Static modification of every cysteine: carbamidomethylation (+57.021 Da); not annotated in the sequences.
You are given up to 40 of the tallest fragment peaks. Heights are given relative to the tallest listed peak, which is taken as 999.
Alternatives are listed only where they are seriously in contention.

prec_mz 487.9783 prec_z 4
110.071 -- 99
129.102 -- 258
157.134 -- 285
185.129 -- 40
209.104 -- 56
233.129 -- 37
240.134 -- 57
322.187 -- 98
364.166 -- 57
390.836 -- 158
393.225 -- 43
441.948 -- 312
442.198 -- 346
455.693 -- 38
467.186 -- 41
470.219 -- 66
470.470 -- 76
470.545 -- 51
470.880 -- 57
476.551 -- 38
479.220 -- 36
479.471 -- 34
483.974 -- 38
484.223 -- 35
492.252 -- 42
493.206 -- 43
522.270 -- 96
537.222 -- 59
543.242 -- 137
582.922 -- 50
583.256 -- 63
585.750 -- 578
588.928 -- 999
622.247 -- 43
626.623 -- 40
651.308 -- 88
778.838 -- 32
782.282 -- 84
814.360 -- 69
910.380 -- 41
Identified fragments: y3 +CGK = 364.166, y4 +E = 493.206, y5 +E = 622.247, y6 +C = 782.282, y7 +K = 910.380, y7++ = 455.693, y8++ +Y = 537.222, y9++ +P = 585.750, y9+++ = 390.836, y11+++ +EK = 476.551, y12++ +E = 778.838, y13++ +A = 814.360, y13+++ = 543.242, y14+++ +H = 588.928, y14++++ = 441.948, y15+++ +I = 626.623, y15++++ = 470.219, b2 +AI = 185.129, b3 +H = 322.187, b4 +A = 393.225, b5 +E = 522.270, b6 +E = 651.308, y1-H2O = 129.102, a2 = 157.134, int. HA = 209.104, int. HAEE = 467.186, H immonium = 110.071, y14++++ M+1 = 442.198, y15++++ M+1 = 470.470
Plausible peptides:
1. AIHAEEKPYKCEECGK (firm, 99%)
PTMs: only the fixed ones | Precursor error: +1.1 ppm | Observed mass: 1947.884 Da | Stretches of unproven order: C14-K16

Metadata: Recorded for this sample: run type: standard. The method of fragmentation was HCD. The peptides are synthetic standards.